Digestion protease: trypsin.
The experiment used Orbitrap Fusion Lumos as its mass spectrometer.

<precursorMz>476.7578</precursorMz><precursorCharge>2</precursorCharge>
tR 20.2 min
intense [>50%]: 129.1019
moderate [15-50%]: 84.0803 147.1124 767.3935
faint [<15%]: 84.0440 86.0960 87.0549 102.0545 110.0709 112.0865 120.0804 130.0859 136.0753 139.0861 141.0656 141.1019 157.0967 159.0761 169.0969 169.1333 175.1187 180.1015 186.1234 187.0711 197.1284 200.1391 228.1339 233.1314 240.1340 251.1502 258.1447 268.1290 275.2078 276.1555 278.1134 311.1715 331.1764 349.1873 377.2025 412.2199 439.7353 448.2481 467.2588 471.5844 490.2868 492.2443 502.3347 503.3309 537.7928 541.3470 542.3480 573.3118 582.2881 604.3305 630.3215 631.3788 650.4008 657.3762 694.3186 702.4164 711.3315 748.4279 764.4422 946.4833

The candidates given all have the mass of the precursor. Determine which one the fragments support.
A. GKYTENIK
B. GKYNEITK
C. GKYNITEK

C = GKYNITEK. Matched fragment ions of the b and y series: 6 for A, 7 for B and 9 for C.

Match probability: 0.99
What each peak is:
| m/z | ion |
|---|---|
| 147.1124 | y1 |
| 276.1555 | y2 |
| 377.2025 | y3 |
| 490.2868 | y4 |
| 604.3305 | y5 |
| 767.3935 | y6 |
| 448.2481 | y7^2+ |
| 186.1234 | b2 |
| 349.1873 | b3 |
| 129.1019 | y1-H2O |
| 130.0859 | y1-NH3 |
| 258.1447 | y2-H2O |
| 439.7353 | y7-NH3^2+ |
| 169.0969 | b2-NH3 |
| 331.1764 | b3-H2O |
| 492.2443 | int(YNIT) |
| 84.0440 | E-H2O immonium |
| 84.0803 | K-NH3 immonium |
| 86.0960 | L/I immonium |
| 87.0549 | N immonium |
| 102.0545 | E immonium |
| 136.0753 | Y immonium |
Probable second peptide in the scan: EGVAKDEAENLKK (3+), giving b2 187.0711, y2 275.2078, y4 502.3347, y5 631.3788, y6 702.4164, y8 946.4833